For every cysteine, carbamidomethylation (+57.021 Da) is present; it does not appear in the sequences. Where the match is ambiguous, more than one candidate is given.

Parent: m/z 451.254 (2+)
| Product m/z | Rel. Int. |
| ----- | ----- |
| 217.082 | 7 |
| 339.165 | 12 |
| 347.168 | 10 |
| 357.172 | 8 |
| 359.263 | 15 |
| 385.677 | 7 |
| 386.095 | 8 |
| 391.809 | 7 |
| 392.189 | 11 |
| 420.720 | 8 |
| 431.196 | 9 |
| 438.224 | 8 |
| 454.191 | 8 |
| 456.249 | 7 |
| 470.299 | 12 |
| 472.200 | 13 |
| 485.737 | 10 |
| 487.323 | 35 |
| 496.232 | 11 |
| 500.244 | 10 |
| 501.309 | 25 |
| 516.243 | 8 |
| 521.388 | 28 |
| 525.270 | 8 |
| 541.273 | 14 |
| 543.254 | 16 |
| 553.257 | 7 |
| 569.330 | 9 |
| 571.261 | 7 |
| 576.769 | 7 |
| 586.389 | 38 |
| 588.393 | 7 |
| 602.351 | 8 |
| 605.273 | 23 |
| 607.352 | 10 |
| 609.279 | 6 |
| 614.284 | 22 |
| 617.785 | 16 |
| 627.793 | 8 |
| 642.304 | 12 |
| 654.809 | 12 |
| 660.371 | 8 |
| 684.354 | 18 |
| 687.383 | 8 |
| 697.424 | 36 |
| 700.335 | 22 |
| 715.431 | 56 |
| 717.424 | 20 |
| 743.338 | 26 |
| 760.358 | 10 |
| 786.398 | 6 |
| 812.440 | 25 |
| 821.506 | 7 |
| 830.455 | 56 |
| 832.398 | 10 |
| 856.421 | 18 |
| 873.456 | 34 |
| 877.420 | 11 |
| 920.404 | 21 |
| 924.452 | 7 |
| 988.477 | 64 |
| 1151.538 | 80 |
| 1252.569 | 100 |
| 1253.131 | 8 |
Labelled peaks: 715.431: y6, 830.455: y7, 586.389: y5, 697.424: y6-18, 487.323: y4, 812.440: y7-18, 359.263: y3, 472.200: DEVQ internal, 470.299: y4-17, 642.304: b6, 339.165: EVQ-18 internal, 357.172: EVQ internal
Possible sequences:
* ADEVQVLK (confidence 99%)
PTMs: none
Explained intensity: 27%
Backbone bonds with an ion: 6 of 7

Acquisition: Protease: trypsin. The mass spectrometer used for acquisition was timsTOF Pro.